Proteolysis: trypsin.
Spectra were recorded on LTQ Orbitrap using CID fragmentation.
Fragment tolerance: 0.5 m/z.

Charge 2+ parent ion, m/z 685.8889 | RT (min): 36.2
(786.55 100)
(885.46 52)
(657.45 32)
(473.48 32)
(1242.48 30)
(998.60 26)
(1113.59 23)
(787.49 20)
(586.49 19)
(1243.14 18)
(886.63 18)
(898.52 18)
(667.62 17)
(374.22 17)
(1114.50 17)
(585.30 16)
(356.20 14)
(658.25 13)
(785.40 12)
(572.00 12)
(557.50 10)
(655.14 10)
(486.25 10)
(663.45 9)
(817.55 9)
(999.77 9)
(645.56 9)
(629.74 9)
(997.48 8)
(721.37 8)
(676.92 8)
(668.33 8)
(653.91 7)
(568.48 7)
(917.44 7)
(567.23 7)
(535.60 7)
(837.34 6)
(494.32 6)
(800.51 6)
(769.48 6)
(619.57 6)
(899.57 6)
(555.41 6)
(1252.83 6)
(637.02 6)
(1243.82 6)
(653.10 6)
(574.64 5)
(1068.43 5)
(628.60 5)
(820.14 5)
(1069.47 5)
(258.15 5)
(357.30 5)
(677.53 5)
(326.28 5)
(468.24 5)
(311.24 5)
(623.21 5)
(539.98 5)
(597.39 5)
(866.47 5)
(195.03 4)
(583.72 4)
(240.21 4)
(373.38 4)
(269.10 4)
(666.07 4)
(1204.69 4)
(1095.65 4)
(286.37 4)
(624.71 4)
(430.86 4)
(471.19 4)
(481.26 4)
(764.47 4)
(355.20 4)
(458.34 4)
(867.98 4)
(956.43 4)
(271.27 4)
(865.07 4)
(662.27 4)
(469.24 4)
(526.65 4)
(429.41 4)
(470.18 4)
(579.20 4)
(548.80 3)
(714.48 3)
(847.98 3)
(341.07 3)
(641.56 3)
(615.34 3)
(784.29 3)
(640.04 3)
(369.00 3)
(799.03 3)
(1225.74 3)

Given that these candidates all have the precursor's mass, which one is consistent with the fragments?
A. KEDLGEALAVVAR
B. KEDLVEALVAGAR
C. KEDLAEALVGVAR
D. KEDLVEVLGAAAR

It is B, KEDLVEALVAGAR.

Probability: 99%
Fragment matches: 240.21 is b2-H2O, 258.15 is b2, 355.20 is b3-H2O, 356.20 is y4-H2O or b3-NH3, 374.22 is y4, 458.34 is a4, 468.24 is b4-H2O, 473.48 is y5, 486.25 is b4, 557.50 is y11++, 567.23 is b5-H2O, 585.30 is b5, 586.49 is y6, 657.45 is y7, 714.48 is b6, 769.48 is y8-NH3, 785.40 is b7, 786.55 is y8, 787.49 is y8 isotope, 885.46 is y9, 886.63 is y9 isotope, 898.52 is b8, 899.57 is b8 isotope, 997.48 is b9, 998.60 is y10, 999.77 is y10 isotope, 1095.65 is y11-H2O, 1113.59 is y11, 1114.50 is y11 isotope, 1225.74 is y12-NH3, 1242.48 is y12